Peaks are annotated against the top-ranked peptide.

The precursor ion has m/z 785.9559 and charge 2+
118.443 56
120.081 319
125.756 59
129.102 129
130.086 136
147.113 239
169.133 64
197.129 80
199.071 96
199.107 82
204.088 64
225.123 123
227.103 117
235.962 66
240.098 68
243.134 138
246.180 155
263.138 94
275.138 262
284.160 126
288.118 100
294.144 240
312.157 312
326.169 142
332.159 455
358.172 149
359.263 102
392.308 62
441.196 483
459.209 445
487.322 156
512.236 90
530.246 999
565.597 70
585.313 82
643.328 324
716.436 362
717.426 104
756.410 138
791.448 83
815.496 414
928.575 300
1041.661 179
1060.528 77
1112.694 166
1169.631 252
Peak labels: y1-H2O (129.102), y1-NH3 (130.086), y1 (147.113), b2-H2O (225.123), b2 (243.134), y2 (246.180), int SEA (288.118), b3-H2O (312.157), int TQQ (358.172), y3 (359.263), b4-H2O (441.196), b4 (459.209), y4 (487.322), b5-H2O (512.236), b5 (530.246), b6 (643.328), y6 (716.436), b7 (756.410), y7 (815.496), y8 (928.575), y9 (1041.661), y10 (1112.694)
Ranked matches: {"[+27.9949]-ITSEALLVTQQLVK": "90%"}
Modifications: formylation on the N-terminus
Formula: C70H123N17O23
Error: -0.3 ppm
Explained intensity: 64%
Species: Homo sapiens
Observed mass: 1569.897 Da

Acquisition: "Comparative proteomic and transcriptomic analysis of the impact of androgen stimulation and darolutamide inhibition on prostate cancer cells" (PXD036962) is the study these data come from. The origin of the sample is Homo sapiens. Sample conditions: strain: VCaP; material: prostate cancer cell line. The proteins underwent trypsin digestion. For these measurements the instrument was Q Exactive Plus and fragmentation was done by HCD.